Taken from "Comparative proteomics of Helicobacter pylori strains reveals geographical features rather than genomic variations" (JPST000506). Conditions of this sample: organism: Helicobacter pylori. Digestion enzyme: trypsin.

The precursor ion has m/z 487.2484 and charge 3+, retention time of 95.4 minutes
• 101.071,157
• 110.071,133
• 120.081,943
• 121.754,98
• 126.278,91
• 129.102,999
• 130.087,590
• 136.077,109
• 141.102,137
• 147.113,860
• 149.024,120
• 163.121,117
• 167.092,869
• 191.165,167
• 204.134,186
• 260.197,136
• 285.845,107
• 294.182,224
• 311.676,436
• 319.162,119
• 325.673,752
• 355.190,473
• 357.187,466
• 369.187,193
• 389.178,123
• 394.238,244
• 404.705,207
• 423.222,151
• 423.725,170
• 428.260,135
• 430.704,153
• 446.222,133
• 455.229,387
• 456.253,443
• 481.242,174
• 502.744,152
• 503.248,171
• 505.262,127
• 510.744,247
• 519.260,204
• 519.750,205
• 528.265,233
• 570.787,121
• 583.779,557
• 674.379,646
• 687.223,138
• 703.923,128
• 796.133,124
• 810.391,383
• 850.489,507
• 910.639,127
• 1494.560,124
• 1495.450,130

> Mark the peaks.
y1 +K = 147.113, y2 +F = 294.182, y7 = 810.391, y8++ +H(cam) = 502.744, b3 +RAE = 357.187, b4 +V = 456.253, b5++ +H(cam) = 325.673, b6++ +S = 369.187, b7++ +A = 404.705, b8++ +T = 455.229, b9++ +E = 519.750, b10++ +Q = 583.779, y1-H2O = 129.102, y1-NH3 = 130.087, b8-H2O++ = 446.222, b9-H2O++ = 510.744, a4 = 428.260, precursor-H2O+++ = 481.242, Imm-Q = 101.071, Imm-H = 110.071, Imm-F = 120.081, y8++ 13C = 503.248

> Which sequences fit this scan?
{"RAEVH(cam)SATEQFK": "90%"}

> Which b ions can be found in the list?
b3, b4, b5, b6, b7, b8, b9 and b10.

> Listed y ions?
y1, y2, y7 and y8.

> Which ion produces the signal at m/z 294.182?
m/z 294.182: y2, the last 2 residues (FK), charge 1+.

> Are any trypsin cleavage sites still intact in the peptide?
The number of missed sites is 1: after R1.